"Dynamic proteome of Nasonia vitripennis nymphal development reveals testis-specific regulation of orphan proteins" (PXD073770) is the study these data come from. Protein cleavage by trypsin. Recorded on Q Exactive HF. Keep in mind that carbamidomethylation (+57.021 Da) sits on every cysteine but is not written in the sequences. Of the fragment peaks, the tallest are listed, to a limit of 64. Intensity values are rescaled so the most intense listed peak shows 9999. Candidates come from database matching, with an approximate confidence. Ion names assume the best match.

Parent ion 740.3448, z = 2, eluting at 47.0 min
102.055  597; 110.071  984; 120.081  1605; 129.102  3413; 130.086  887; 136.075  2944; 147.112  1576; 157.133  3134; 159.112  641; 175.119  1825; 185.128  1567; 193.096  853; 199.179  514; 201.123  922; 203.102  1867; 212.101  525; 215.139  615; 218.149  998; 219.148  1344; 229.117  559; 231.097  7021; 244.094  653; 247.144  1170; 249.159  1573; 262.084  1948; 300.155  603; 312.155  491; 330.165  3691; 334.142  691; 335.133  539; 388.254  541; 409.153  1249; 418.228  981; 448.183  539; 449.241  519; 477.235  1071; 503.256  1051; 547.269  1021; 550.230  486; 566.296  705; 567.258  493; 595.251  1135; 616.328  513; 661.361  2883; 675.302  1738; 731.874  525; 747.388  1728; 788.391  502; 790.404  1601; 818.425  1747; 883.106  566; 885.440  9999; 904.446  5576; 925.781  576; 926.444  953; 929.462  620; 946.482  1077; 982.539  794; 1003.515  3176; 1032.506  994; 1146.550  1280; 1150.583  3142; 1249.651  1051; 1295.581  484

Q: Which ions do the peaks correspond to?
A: 175.119 -> y1, 503.256 -> y4, 675.302 -> y6, 788.391 -> y7, 885.440 -> y8, 1032.506 -> y9, 1146.550 -> y10, 334.142 -> b3, 448.183 -> b4, 595.251 -> b5, 159.112 -> a2, 567.258 -> a5, 409.153 -> int. M(+15.99)NF, 102.055 -> Imm-E, 120.081 -> Imm-F

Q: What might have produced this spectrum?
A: SVM(+15.99)NFPIGDQAER - 90%
Apparently also in the isolation window: ALDSM(+15.99)QASLEAEAK (2+, m/z 740.35): 147.112 -> y1, 185.128 -> b2, 218.149 -> y2, 300.155 -> b3, 418.228 -> y4, 547.269 -> y5, 747.388 -> y7, 818.425 -> y8, 946.482 -> y9, 1295.581 -> y12